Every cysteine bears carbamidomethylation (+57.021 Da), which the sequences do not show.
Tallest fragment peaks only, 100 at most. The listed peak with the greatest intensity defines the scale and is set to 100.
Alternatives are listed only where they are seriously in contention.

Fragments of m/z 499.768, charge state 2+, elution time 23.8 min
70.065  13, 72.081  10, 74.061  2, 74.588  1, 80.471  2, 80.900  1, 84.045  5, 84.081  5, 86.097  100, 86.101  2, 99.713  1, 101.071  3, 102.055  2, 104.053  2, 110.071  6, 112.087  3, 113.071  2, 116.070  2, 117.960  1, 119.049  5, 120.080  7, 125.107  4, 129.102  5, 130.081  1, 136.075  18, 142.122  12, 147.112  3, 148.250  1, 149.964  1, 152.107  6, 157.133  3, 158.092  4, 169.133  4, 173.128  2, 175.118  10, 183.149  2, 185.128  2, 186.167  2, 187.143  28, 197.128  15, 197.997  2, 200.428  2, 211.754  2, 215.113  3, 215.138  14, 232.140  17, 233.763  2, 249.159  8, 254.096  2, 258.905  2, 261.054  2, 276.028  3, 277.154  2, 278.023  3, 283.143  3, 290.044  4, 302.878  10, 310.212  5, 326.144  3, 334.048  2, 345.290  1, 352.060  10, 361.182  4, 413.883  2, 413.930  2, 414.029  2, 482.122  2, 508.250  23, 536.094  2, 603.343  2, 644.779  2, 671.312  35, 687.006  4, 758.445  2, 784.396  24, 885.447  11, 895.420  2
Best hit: LTLYFEGR
Conf.: confident, 99%
Alternative assignments: none
Modifications: none | Calculated monoisotopic mass: 997.5233 Da | Intensity explained: 66% | Bonds covered: 7 of 7 | Protein match: Protein-glutamine gamma-glutamyltransferase 2 (Tgm2, P21981) | Position in protein: 41-48 | Species: Mus musculus | Observed mass: 997.521 Da
Peak assignments:
immonium T: 74.061
immonium E-H2O: 84.045
immonium L/I: 86.097
immonium E: 102.055
immonium R-NH3: 112.087
immonium F: 120.080
immonium Y: 136.075
y1-NH3: 158.092
y1: 175.118
a2: 187.143
b2-H2O: 197.128
y2-NH3: 215.113
b2: 215.138
y2: 232.140
int. LY-CO: 249.159
int. LY: 277.154
b3-H2O: 310.212
y3: 361.182
y4: 508.250
y5: 671.312
y6: 784.396
y7: 885.447

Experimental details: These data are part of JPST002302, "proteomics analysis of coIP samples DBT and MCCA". Sampled organism(s): Mus musculus. Experimental condition: genotype: wild type; treatment: IgG control pull-down. Cleavage enzyme: trypsin. Instrument and fragmentation method: Q Exactive, HCD.